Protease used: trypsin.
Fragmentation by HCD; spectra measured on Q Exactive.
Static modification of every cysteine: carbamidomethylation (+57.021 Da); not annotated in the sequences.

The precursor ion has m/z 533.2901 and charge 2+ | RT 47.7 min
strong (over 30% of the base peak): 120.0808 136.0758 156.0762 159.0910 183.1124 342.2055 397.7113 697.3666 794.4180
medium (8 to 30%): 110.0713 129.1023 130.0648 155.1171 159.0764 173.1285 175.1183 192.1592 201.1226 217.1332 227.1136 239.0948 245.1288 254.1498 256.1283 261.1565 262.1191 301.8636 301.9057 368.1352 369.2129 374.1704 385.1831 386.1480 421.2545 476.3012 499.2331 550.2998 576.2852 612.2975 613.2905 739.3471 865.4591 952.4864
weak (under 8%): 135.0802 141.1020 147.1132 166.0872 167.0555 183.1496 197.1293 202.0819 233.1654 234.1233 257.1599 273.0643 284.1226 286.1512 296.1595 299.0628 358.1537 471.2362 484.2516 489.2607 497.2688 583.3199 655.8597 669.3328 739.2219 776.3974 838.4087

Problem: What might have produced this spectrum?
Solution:
  LSAPFEFVR, secure, 99%

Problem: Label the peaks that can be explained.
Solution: {"120.0808": "imm. F", "173.1285": "a2", "175.1183": "y1", "183.1124": "b2-H2O", "201.1226": "b2", "254.1498": "b3-H2O", "256.1283": "internal-SAP", "257.1599": "y2-NH3", "369.2129": "b4", "374.1704": "internal-PFE", "397.7113": "y6^2+", "421.2545": "y3", "550.2998": "y4", "697.3666": "y5", "794.4180": "y6", "865.4591": "y7", "952.4864": "y8"}

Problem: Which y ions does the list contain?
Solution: y1, y3, y4, y5, y6, y7 and y8.